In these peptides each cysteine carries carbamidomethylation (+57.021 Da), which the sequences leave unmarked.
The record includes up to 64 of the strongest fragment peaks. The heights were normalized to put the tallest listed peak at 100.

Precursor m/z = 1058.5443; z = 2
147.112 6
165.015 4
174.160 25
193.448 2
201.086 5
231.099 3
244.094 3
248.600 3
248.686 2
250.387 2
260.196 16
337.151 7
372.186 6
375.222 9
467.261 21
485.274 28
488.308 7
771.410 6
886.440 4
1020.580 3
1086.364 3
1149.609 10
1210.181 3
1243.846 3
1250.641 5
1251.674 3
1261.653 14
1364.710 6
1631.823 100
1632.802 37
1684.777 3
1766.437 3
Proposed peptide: ENKLPCIYLVDSGGANLPR
Confidence in the match: fairly high
Alternative assignments: none in contention
Molecular formula: C92H150N26O29S; Share of listed intensity explained: 51%; Cleavages seen: 6 of 18; Species: Caenorhabditis elegans
Fragment assignments:
b2: 244.094
b3: 372.186
b4-H2O: 467.261
b4: 485.274
y8: 771.410
y9: 886.440
y12: 1261.653
y15: 1631.823

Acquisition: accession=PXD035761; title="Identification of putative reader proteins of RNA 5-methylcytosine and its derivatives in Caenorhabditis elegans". The biological material was derived from Caenorhabditis elegans. Experimental condition: material: whole worm lysate, RNA bait pulldown; time: gravid adult; medium: NGM plates with E. coli HB101. Protein digestion was performed with trypsin. Instrument for these spectra: Q Exactive. Fragment m/z values are singly charged equivalents where a charge could be assigned, and as recorded otherwise.